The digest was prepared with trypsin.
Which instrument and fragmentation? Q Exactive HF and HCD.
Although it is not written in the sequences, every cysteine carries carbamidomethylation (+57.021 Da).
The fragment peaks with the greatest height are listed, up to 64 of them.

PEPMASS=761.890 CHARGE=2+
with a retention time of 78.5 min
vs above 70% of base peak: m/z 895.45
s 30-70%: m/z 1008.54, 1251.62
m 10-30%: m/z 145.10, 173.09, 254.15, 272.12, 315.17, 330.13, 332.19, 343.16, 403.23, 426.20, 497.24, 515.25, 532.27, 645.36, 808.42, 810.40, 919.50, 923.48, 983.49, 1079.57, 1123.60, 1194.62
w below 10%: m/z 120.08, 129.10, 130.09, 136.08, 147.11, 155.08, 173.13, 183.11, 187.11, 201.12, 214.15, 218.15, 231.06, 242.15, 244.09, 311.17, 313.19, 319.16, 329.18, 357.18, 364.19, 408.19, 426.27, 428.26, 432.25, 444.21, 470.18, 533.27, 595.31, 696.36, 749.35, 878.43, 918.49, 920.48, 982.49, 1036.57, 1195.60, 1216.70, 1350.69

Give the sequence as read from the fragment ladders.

The precursor, m/z 761.890 with charge state 2+, has neutral mass 1521.765 Da.

y series, C-terminal residue first, counted from water plus a proton (19.018):
y1 147.11: +128.09 = K
y2 218.15: +71.04 = A
y3 332.19: +114.04 = N
y4 403.23: +71.04 = A
y5 532.27: +129.04 = E
y6 645.36: +113.09 = L/I
y7 808.42: +163.06 = Y
y8 895.45: +87.03 = S
y9 1008.54: +113.09 = L/I
y10 1079.57: +71.03 = A
y12 1251.62: +172.05 = a gap consistent with D + G
y13 1350.69: +99.07 = V
The gap from the last y ion to the whole peptide (MH+) is 172.08, which corresponds to a gap consistent with A + T

From the N-terminus, the b series, with one proton (1.007) as its origin:
b2 173.09: +172.08 = a gap consistent with A + T
b 329.18: +156.09 = a gap consistent with R, or G + V
b 444.21: +115.03 = D
b 515.25: +71.04 = A
b 878.43: +363.18 = a gap of unknown composition

From b 329.18, y 1251.62 and the neutral mass: 57.02 = G

Reading, N- to C-terminus: [gap 172.08]VGDALSYLEANAK (unresolved stretches are given as masses). Any L could be I.

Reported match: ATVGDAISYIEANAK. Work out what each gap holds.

The gap of 172.08 is AT, calculated 172.085.
Total: 1521.767 Da calculated, 1521.765 Da from the precursor.

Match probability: 0.99
Peak annotations: 129.10 -> y_1-H2O; 130.09 -> y_1-NH3; 136.08 -> imm Y; 145.10 -> a_2; 147.11 -> y_1; 155.08 -> b_2-H2O; 173.09 -> b_2; 201.12 -> y_2-NH3; 218.15 -> y_2; 244.09 -> internal GDA; 254.15 -> b_3-H2O; 272.12 -> internal VGD; 311.17 -> b_4-H2O; 315.17 -> y_3-NH3; 329.18 -> b_4; 332.19 -> y_3; 343.16 -> internal VGDA; 357.18 -> internal GDAI; 364.19 -> internal ISY; 403.23 -> y_4; 426.20 -> b_5-H2O; 444.21 -> b_5; 497.24 -> b_6-H2O; 515.25 -> b_6; 532.27 -> y_5; 645.36 -> y_6; 808.42 -> y_7; 878.43 -> b_9; 895.45 -> y_8; 1008.54 -> y_9; 1079.57 -> y_10; 1251.62 -> y_12; 1350.69 -> y_13